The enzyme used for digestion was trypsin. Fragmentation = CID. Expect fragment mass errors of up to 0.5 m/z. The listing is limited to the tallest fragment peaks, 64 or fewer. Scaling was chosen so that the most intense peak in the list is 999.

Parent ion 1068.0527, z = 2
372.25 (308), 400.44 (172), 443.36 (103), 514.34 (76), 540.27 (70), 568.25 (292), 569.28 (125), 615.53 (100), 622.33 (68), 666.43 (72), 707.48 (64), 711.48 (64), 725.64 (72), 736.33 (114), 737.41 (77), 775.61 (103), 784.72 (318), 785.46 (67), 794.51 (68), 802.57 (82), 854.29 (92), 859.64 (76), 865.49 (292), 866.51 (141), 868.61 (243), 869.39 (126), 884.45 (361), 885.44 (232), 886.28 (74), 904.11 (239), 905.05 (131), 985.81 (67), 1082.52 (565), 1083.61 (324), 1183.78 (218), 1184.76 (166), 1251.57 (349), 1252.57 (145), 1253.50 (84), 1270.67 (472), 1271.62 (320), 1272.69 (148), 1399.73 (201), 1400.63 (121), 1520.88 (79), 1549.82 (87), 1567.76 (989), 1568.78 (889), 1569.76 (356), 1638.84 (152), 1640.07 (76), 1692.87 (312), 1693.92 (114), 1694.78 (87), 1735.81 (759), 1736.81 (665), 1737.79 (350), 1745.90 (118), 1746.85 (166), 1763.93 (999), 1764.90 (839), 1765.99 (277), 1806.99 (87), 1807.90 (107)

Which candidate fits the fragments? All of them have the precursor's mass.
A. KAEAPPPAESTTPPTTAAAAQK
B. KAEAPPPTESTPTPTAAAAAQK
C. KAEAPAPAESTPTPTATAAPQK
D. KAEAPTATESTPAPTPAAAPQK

C, which is KAEAPAPAESTPTPTATAAPQK.

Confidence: 99%
Fragment matches:
372.25	y3
443.36	y4
514.34	y5
540.27	a6
568.25	b6
569.28	b6 isotope
615.53	y6
725.64	b15 2+
736.33	b8
775.61	y16-H2O 2+
784.72	y16 2+
859.64	y18-H2O 2+
865.49	b9
868.61	y18 2+
884.45	y9
885.44	y9 isotope
904.11	y19 2+
1082.52	y11
1083.61	y11 isotope
1183.78	y12
1184.76	y12 isotope
1251.57	b13
1252.57	b13 isotope
1270.67	y13
1271.62	y13 isotope
1399.73	y14
1400.63	y14 isotope
1520.88	b16
1549.82	y16-H2O
1567.76	y16
1568.78	y16 isotope
1638.84	y17
1692.87	b18
1693.92	b18 isotope
1735.81	y18
1736.81	y18 isotope
1745.90	b19-H2O
1746.85	b19-NH3
1763.93	b19
1764.90	b19 isotope
1806.99	y19
1807.90	y19 isotope